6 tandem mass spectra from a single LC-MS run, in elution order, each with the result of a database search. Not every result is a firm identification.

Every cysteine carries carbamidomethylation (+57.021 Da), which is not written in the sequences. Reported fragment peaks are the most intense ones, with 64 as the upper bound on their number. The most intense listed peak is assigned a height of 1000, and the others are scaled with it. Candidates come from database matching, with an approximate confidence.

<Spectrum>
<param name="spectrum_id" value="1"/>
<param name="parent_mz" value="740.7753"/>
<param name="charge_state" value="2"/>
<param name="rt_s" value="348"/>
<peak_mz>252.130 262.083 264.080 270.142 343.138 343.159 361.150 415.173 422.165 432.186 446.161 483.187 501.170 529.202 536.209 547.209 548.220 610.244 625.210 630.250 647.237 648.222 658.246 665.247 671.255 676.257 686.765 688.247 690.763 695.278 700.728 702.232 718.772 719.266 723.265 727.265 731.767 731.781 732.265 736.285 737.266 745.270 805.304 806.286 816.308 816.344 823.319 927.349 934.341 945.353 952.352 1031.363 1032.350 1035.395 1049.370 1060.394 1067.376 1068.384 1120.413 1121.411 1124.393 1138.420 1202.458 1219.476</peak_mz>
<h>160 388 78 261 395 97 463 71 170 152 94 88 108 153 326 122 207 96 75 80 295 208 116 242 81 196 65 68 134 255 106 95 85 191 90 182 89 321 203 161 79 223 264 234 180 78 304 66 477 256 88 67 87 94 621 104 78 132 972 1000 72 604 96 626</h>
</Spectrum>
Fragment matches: b2 at 262.083, b3-18 at 343.138, b3 at 361.150, y3 at 422.165, b4 at 432.186, b5-18 at 529.202, y4 at 536.209, b5 at 547.209, y11^2 at 610.244, y5-18 at 647.237, y5-17 at 648.222, b6-18 at 658.246, y5 at 665.247, b6 at 676.257, y6-17 at 719.266, b7-18 at 727.265, precursor-18^2 at 731.781, precursor-17^2 at 732.265, y6 at 736.285, b7 at 745.270, y7 at 805.304, b8 at 816.308, b9-18 at 927.349, y8 at 934.341, b9 at 945.353, y9-18 at 1031.363, y9-17 at 1032.350, y9 at 1049.370, y10 at 1120.413, y10 iso1 at 1121.411, y11-17 at 1202.458, y11 at 1219.476
Top candidate: TCVADES[Dehydrated]AENCDK - leaning, 65%; else TCVADE[Dehydrated]SAENCDK - doubtful, 20%; else anything else - doubtful, 15%
Too few site-determining ions to place the modification firmly.
Neutral mass: 1479.536 Da

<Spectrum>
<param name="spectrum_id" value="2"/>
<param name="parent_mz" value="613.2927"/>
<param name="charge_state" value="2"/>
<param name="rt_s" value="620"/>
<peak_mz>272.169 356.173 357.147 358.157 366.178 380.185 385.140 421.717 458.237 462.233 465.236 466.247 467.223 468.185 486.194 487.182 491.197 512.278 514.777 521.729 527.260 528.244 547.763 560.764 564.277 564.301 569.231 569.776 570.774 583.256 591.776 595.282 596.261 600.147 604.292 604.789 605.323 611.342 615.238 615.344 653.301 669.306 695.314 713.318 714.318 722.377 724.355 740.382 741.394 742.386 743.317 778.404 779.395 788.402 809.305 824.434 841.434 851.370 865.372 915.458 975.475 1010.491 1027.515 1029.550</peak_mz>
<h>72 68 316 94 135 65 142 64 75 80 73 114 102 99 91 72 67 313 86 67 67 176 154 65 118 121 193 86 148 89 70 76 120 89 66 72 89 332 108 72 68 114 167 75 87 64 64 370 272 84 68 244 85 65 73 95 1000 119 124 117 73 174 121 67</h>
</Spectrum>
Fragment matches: a3 at 357.147, b3 at 385.140, TEVH internal at 467.223, b4-18 at 468.185, b4 at 486.194, y4 at 512.278, precursor-18^2 at 604.292, precursor-17^2 at 604.789, y5 at 611.342, b5 at 615.238, b6 at 714.318, y6-18 at 722.377, y6 at 740.382, y7 at 841.434, b7 at 851.370, y8-17 at 1010.491, y8 at 1027.515
Top candidate: N[Ammonia-loss]TWTEVHEVK - leaning, 70%; else anything else - doubtful, 30%
Neutral mass: 1224.571 Da

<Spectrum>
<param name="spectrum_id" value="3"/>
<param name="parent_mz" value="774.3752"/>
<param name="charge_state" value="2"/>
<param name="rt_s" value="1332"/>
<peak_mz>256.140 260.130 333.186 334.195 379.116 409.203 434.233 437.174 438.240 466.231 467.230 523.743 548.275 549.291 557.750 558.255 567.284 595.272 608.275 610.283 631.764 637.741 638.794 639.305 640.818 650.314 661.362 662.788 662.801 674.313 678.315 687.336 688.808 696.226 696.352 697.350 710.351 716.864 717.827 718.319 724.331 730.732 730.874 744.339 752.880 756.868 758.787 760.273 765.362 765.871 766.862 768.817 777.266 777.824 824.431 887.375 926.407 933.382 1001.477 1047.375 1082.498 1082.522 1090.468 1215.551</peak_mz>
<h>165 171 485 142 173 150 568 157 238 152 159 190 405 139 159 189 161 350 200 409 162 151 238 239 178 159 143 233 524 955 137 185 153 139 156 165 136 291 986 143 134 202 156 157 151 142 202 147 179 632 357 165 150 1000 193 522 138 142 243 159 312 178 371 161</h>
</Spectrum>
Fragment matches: y2 at 333.186, y3 at 434.233, a5 at 438.240, b5 at 466.231, y4 at 548.275, b10^2 at 557.750, b10^2 iso1 at 558.255, a6 at 567.284, b6 at 595.272, b11^2 at 608.275, y9^2 at 610.283, y10^2 at 638.794, y5 at 661.362, y11^2 at 674.313, y12^2 at 717.827, b7 at 724.331, precursor-18^2 at 765.362, precursor-17^2 at 765.871, y6 at 824.431, b8 at 887.375, y8 at 1082.522, b11 at 1215.551
Top candidate: ISAGHEEYLNTWK - confident, 99%
Modified residues: none; Neutral mass: 1546.736 Da

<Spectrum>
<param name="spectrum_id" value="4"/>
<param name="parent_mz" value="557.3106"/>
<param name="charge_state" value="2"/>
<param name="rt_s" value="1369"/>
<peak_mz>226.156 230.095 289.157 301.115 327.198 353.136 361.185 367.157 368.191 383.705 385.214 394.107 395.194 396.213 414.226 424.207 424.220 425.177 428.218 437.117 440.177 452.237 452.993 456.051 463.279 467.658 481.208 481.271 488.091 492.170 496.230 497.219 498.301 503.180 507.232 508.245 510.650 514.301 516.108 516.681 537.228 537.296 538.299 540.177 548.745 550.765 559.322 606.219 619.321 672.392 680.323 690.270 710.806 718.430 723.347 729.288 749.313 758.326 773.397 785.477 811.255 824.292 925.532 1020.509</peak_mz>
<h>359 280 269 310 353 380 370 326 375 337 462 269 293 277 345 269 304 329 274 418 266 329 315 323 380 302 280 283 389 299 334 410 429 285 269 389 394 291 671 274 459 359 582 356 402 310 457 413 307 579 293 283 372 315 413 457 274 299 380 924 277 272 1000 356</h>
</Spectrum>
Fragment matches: b5-18 at 424.220, y9^2 at 463.279, b6-18 at 537.296, y5 at 559.322, y6 at 672.392, y7 at 785.477, y9 at 925.532
Top candidate: STGT[Dehydrated]LLNNAIK - doubtful, 35%; else anything else - leaning, 65%
Neutral mass: 1112.607 Da

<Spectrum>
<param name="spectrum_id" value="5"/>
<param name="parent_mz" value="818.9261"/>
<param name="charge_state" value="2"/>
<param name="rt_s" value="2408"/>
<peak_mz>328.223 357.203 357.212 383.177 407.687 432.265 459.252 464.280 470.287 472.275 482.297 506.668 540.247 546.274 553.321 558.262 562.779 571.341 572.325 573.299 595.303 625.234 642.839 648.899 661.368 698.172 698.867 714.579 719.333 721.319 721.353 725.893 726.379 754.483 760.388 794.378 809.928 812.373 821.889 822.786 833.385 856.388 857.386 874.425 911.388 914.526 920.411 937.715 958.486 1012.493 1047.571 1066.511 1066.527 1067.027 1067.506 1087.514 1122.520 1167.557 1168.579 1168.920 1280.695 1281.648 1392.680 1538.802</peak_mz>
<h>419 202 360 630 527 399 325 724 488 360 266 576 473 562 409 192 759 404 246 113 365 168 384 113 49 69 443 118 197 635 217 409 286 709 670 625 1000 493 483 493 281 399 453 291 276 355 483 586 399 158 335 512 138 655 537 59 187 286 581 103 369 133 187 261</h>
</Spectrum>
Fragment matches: b4 at 357.212, b5 at 470.287, b6-18 at 553.321, b6 at 571.341, y5 at 719.333, y12^2 at 725.893, y13-18^2 at 760.388, precursor-18^2 at 809.928, y6 at 856.388, b10 at 1047.571, y8 at 1066.527, y9 at 1167.557
Top candidate: VSGIITPIHEQWEK - confident, 99%
Modified residues: none; Neutral mass: 1635.838 Da

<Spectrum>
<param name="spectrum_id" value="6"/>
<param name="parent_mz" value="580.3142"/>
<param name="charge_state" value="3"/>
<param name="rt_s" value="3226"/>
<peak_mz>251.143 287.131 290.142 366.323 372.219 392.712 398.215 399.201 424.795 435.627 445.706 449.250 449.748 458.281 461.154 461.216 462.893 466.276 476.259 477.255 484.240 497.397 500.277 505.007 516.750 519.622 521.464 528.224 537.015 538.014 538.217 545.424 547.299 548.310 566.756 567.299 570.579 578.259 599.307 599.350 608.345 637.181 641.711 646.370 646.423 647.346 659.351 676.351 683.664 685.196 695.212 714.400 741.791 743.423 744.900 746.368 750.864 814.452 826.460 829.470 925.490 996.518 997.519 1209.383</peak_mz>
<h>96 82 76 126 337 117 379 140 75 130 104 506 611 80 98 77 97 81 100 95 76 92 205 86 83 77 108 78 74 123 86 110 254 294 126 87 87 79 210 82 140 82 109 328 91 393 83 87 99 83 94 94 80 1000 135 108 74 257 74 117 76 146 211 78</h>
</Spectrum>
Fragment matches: b2 at 251.143, y7^2 at 372.219, b3 at 398.215, b4-18 at 477.255, y5 at 547.299, b5 at 608.345, y6 at 646.370, y7 at 743.423, y14^2 at 744.900, y8 at 814.452, b8 at 925.490, b9 at 996.518
Top candidate: IHFPLAT[Dehydrated]YAPVISAEK - tentative, 40%; else anything else - tentative, 60%
Neutral mass: 1737.921 Da

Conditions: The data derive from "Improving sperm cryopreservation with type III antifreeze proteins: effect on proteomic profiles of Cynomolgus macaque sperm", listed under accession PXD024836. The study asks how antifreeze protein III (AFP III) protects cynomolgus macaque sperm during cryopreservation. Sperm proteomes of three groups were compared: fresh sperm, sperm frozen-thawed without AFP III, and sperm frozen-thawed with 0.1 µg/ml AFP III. Experimental condition: organism: Macaca fascicularis; material: sperm. Proteolysis was carried out with trypsin. The data come from timsTOF Pro.